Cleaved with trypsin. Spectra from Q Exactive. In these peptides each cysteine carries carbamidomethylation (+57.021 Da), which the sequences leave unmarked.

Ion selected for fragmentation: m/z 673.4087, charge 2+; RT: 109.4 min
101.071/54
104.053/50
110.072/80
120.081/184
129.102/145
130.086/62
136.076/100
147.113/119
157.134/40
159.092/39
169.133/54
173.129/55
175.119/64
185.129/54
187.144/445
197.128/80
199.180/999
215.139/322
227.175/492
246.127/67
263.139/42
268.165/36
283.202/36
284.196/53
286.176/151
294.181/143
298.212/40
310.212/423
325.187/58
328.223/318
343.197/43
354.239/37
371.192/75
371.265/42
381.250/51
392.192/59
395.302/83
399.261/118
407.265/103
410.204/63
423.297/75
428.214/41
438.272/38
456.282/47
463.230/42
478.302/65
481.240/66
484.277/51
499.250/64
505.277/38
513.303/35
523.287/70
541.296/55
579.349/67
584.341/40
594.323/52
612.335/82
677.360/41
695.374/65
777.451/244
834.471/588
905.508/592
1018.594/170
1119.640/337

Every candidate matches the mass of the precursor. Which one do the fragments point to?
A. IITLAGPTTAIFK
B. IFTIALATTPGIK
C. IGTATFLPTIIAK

Option A: IITLAGPTTAIFK.

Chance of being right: 0.99
Interpreted peaks:
mz,ion
120.08,imm. F
129.10,y1-18
130.09,y1-17
147.11,y1
157.13,int(LA-28)
185.13,int(LA)
187.14,int(IT-28)
197.13,int(IT-18)
199.18,a2
215.14,int(IT)
227.18,b2
268.17,int(TLA-18)
286.18,int(TLA)
294.18,y2
310.21,b3-18
328.22,b3
343.20,int(TLAG)
371.19,int(PTTA)
399.26,int(ITLA)
407.27,y3
423.30,b4-18
478.30,y4
484.28,int(PTTAI)
579.35,y5
777.45,y7
834.47,y8
905.51,y9
1018.59,y10
1119.64,y11